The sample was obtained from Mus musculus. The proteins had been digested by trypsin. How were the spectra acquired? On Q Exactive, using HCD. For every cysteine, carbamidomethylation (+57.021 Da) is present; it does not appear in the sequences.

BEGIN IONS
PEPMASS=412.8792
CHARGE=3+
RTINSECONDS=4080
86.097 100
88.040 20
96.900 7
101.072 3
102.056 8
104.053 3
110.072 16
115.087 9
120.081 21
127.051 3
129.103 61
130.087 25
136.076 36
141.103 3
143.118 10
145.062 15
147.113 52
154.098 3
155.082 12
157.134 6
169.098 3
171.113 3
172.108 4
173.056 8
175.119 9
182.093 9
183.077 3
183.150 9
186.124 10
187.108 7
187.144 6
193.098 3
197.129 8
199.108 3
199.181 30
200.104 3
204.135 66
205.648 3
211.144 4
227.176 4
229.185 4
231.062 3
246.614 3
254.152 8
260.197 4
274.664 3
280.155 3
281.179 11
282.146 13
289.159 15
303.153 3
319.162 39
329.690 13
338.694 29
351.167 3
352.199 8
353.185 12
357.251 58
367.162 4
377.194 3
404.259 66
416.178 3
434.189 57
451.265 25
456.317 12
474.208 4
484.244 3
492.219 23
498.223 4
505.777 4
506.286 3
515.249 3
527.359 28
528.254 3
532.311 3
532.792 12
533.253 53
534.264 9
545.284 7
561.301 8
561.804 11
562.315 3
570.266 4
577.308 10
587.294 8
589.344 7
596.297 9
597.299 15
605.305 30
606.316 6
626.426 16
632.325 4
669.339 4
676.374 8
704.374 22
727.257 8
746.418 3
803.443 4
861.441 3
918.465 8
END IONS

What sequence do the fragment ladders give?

A neutral mass of 1235.616 Da follows from the precursor at m/z 412.8792 with charge 3+.

With water plus a proton (19.018) as the starting point, the y ladder from the C-terminus reads:
y1 147.113: +128.095 = K
y2 204.135: +57.022 = G
y3 319.162: +115.027 = D
y4 434.189: +115.027 = a gap consistent with D
y5 533.253: +99.064 = V
y6 632.325: +99.072 = V
Delta (MH+ - last y): 604.30 = an unresolved gap

b-ion ladder, read starting at the N-terminus, from a single proton (1.007):
b2 173.056: +172.049 = possibly D + G
b4 492.219: +319.163 = possibly R + Y
b5 605.305: +113.086 = L/I
b6 704.374: +99.069 = V
b7 803.443: +99.069 = V
b8 918.465: +115.022 = a gap consistent with D
MH+ less water exceeds the last b ion by 300.15, corresponding to an unresolved gap

These singly charged ions give only part of the sequence: [172.049 Da][319.163 Da]LVV[115.022 Da]DGK. Leu and Ile weigh the same, so both are written L.

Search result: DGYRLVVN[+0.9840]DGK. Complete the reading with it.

DG accounts for the 172.049 gap (calc. 172.048).
YR accounts for the 319.163 gap (calc. 319.164).
N[+0.9840] accounts for the 115.022 gap (calc. 115.027).
Peptide mass: 1235.615 Da (calculated).

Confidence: secure, 99%
Annotation: L/I immonium (86.097), a(1) (88.040), y(1)-H2O (129.103), y(1)-NH3 (130.087), Y immonium (136.076), a(2) (145.062), y(1) (147.113), b(2) (173.056), y(2)-H2O (186.124), y(2)-NH3 (187.108), y(2) (204.135), internal-N[+0.9840]D (231.062), b(4)^2 (246.614), b(5)^2 (303.153), y(3) (319.162), internal-GYR (377.194), y(4)-H2O (416.178), y(4) (434.189), y(8)^2 (451.265), b(4)-H2O (474.208), b(4) (492.219), y(5)-H2O (515.249), y(9)^2 (532.792), y(5) (533.253), y(10)^2 (561.301), y(10)^2 isotope (561.804), a(5) (577.308), b(5)-H2O (587.294), b(5) (605.305), y(6) (632.325), a(6) (676.374), b(6) (704.374), b(7) (803.443), b(8) (918.465)